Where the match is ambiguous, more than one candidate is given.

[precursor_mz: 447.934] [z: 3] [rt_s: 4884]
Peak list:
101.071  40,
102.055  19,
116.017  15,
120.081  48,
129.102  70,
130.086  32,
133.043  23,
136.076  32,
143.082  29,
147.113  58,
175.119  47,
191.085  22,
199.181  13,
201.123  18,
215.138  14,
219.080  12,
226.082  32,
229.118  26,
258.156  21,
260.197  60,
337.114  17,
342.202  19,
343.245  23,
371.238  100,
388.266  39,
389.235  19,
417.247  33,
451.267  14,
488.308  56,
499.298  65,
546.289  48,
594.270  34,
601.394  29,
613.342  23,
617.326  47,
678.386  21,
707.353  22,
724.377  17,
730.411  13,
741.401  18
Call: RTLQNQLVELK (99%)
Mods: none | Elemental formula: C58H104N18O18 | Monoisotopic mass: 1340.7776 Da | Cleavages seen: 9 of 10 | Protein's organism: Homo sapiens | Measured neutral mass: 1340.780 Da | Residues the ladder does not order: R1-T2
Fragment matches:
101.071 → Q immonium
102.055 → E immonium
129.102 → y1-H2O+
130.086 → y1-NH3+
147.113 → y1+
201.123 → int VE-CO
215.138 → int TL
229.118 → int VE
258.156 → b2+
260.197 → y2+
342.202 → int LVE
343.245 → a3+
371.238 → b3+
389.235 → y3+
488.308 → y4+
499.298 → b4+
601.394 → y5+
613.342 → b5+
724.377 → b6-NH3+
741.401 → b6+

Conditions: Sample organism: Homo sapiens. Recorded for this sample: material: cell line; strain: JHOS2. Peptides were generated by digestion with trypsin. The spectra were recorded with HCD fragmentation.